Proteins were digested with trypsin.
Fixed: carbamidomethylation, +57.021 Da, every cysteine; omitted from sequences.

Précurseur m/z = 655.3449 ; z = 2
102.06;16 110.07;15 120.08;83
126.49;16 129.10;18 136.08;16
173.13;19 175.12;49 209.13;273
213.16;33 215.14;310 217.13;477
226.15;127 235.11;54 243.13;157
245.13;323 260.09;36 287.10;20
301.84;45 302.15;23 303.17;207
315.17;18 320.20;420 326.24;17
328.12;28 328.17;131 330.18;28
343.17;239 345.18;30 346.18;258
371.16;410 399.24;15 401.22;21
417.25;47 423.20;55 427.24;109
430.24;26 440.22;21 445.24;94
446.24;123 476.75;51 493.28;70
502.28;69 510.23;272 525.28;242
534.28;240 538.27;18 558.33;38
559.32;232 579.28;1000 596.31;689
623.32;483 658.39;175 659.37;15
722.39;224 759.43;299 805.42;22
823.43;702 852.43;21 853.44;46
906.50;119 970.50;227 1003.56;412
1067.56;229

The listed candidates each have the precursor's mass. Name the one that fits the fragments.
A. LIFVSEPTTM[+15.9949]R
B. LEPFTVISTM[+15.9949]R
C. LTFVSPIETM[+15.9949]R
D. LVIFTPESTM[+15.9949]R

Best fit: B
Matched b and y ions per candidate: 2 for A, 10 for B, 3 for C and 5 for D.

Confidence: firm
Ions assigned: E immonium 102.06, F immonium 120.08, y1 175.12, a2 215.14, b2 243.13, internal PFT-H2O 328.17, internal PFT 346.18, y3 423.20, internal PFTV 445.24, y4-CH4SO 446.24, y8-H2O++ 476.75, y9-CH4SO++ 502.28, y4 510.23, y9-H2O++ 525.28, y9++ 534.28, internal PFTVI 558.33, y5-CH4SO 559.32, y5 623.32, y6-CH4SO 658.39, y6 722.39, y7-CH4SO 759.43, y7 823.43, y8-CH4SO 906.50, y8 970.50, y9-CH4SO 1003.56, y9 1067.56